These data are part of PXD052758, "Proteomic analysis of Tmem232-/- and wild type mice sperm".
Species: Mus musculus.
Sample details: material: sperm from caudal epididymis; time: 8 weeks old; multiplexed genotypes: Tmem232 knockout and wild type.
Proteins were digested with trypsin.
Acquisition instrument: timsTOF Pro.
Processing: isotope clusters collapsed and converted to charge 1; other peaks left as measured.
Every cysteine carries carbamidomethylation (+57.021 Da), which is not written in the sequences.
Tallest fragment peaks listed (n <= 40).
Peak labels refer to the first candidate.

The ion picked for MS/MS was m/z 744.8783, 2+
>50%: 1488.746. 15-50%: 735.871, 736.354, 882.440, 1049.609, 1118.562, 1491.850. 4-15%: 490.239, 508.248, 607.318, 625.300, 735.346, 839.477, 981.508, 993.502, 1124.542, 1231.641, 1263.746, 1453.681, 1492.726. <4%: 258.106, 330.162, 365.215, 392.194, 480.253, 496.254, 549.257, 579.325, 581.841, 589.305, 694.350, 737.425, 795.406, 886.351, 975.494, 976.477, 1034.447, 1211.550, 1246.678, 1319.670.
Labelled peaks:
365.215: y3
496.254: y4
625.300: y5
795.406: y7
882.440: y8
981.508: y9
1118.562: y10
1231.641: y11
258.106: b2
508.248: b4
607.318: b5
694.350: b6
993.502: b9
1124.542: b10
490.239: b4-H2O
589.305: b5-H2O
975.494: b9-H2O
976.477: b9-NH3
480.253: a4
579.325: a5
735.871: parent-H2O^2
736.354: parent-NH3^2
1488.746: parent
Candidate: EQLHVSAVEMFAK
Confidence: 99%
Mods: none
Molecular formula: C66H105N17O20S
Calculated monoisotopic mass: 1487.7442 Da
Precursor error: -1.5 ppm
Explained intensity: 72%
Bonds covered: 8 of 12
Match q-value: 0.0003
Source protein: Tetratricopeptide repeat protein 38 (Ttc38, A3KMP2)
Residues: 105-117
Organism: Mus musculus
Order not shown by the fragments: E1-Q2, A7-V8, F11-K13